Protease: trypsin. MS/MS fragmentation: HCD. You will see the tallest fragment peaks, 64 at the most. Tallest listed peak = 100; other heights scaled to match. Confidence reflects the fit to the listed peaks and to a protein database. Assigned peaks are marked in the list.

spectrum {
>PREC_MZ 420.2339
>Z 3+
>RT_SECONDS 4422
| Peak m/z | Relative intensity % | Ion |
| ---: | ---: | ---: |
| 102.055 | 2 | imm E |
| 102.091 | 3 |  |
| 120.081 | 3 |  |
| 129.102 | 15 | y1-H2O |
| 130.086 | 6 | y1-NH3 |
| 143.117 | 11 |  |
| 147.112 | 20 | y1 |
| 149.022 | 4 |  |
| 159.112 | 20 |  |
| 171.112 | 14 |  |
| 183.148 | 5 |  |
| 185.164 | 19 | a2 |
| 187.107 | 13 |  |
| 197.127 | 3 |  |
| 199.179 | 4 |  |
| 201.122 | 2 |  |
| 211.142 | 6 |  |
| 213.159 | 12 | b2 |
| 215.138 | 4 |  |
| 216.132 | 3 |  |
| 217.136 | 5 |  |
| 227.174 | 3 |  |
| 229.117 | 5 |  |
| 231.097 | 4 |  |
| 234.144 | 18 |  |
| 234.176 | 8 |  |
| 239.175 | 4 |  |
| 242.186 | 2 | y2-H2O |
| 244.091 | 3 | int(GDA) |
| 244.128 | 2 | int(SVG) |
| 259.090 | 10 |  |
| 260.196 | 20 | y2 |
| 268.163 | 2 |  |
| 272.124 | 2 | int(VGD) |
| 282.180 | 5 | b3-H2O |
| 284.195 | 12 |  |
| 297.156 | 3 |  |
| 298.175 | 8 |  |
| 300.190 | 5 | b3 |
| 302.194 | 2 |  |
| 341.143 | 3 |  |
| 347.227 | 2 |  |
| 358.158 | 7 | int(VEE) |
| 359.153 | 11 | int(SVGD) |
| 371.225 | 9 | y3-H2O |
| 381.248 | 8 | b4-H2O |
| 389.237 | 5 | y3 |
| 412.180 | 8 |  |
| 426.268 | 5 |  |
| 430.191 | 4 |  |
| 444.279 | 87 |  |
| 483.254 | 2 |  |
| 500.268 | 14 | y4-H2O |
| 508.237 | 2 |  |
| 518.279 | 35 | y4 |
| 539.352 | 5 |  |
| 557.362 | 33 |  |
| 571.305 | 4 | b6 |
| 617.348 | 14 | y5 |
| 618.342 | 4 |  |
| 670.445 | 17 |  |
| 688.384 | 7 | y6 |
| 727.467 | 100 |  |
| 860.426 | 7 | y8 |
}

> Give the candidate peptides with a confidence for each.
IVSVGDAVEEIK [very high, 99%]
Probable second peptide in the scan: IGILPLSK (2+, m/z 420.78): 171.112 b2, 234.144 y2, 284.195 b3, 347.227 y3, 444.279 y4, 557.362 y5, 670.445 y6, 727.467 y7